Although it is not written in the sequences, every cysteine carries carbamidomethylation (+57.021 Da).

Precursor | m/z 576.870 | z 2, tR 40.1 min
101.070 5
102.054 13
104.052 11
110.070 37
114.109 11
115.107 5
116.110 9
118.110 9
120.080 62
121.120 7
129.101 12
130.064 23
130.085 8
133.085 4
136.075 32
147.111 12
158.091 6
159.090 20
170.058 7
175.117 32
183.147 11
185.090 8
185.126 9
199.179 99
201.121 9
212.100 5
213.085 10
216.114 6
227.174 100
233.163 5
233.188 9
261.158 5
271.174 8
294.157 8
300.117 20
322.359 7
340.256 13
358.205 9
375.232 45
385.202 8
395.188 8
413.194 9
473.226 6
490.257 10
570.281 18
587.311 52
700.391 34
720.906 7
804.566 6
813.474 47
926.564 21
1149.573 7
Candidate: LLIILPDSIR, probability 99%
Modifications: none
Calculated mass: 1151.7278 Da
Intensity explained: 59%
Bond coverage: 7 of 9
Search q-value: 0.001
Organism: Clonorchis sinensis
Peak labels: y1 (175.12); y3 (375.23); y4 (490.26); y5 (587.31); y5²⁺ (294.16); y6 (700.39); y7 (813.47); y8 (926.56); b2 (227.17); b3 (340.26); y1-NH3 (158.09); y2-NH3 (271.17); y3-NH3 (358.21); y4-NH3 (473.23); y5-NH3 (570.28); a2 (199.18); int PD-CO (185.09); int SI (201.12); int PD (213.09); int PDS (300.12)

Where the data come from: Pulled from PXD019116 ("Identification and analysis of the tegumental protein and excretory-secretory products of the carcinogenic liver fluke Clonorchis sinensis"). Species listed for the study: Rattus norvegicus and Clonorchis sinensis. Experimental condition: time: adult stage. The proteins had been digested by trypsin. The mass spectrometer was LTQ Orbitrap Elite.